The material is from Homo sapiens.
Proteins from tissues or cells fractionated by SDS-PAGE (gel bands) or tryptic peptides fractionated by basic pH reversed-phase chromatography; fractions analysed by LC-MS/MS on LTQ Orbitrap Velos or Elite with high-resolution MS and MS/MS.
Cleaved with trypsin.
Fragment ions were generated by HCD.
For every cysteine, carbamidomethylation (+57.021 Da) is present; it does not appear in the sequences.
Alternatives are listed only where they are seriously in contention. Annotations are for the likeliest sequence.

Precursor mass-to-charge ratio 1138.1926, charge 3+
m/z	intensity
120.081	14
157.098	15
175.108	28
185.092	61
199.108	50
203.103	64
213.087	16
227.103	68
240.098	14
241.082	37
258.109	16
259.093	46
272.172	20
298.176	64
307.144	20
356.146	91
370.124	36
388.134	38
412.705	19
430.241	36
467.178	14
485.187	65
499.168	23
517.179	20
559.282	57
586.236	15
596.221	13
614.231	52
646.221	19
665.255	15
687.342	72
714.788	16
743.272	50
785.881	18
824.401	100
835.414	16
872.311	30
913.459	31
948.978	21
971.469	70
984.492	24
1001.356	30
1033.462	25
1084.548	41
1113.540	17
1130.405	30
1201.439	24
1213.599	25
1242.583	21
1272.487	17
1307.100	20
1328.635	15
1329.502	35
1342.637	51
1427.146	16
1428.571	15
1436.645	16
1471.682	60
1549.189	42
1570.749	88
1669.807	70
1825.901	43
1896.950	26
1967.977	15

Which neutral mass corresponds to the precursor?
M = (m/z − 1.00728) × 3 = 3411.556 Da.

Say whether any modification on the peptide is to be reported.
Yes, the peptide has deamidation on Q26.

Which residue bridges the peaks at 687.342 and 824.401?
The gap amounts to 137.059; the matching residue is histidine (H) at residue mass 137.059.

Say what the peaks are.
824.401 (y7), 356.146 (int(PEE)), 1570.749 (y13), 687.342 (y6), 1669.807 (y14), 971.469 (y8), 227.103 (int(PE)), 485.187 (int(PEEE)), 203.103 (b2), 298.176 (b3-H2O), 185.092 (b2-H2O), 1471.682 (y12), 559.282 (y5), 614.231 (int(PEEEE)), 1342.637 (y11), 199.108 (int(TP)), 743.272 (int(PEEEEE)), 259.093 (int(EE)), 1825.901 (y16), 1549.189 (y27++), 1084.548 (y9), 388.134 (int(EEE)), 241.082 (int(EE-H2O)), 370.124 (int(EEE-H2O)), 430.241 (y4), 913.459 (y16++), 175.108 (a2), 1896.950 (y17), 1213.599 (y10), 984.492 (y18++), 1242.583 (y22++), 948.978 (y17++), 272.172 (y2), 1307.100 (y23++), 517.179 (int(EEEE)), 412.705 (y7++), 785.881 (y13++), 1113.540 (y20++), 835.414 (y14++), 258.109 (int(QQ[Deamidated])), 1427.146 (y25-H2O++), 1967.977 (y18), 157.098 (int(GV)), 120.081 (imm(F))

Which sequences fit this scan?
TTIPEEEEEEEEAAGVVVEEELFHQQ[Deamidated]GTPR (good); or TTIPEEEEEEEEAAGVVVEEELFHQ[Deamidated]QGTPR (speculative)
The doubt is over which residue is modified.

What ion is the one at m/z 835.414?
At m/z 835.414: y14++, corresponding to the last 14 residues (VVEEELFHQQGTPR), charge 2+.

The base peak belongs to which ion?
The peak at m/z 824.401 comes from y7, that is, the last 7 residues (HQQGTPR), charge 1+.

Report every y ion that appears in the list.
y2, y4, y5, y6, y7, y8, y9, y10, y11, y12, y13, y14, y16, y17, y18, y20, y22, y23 and y27.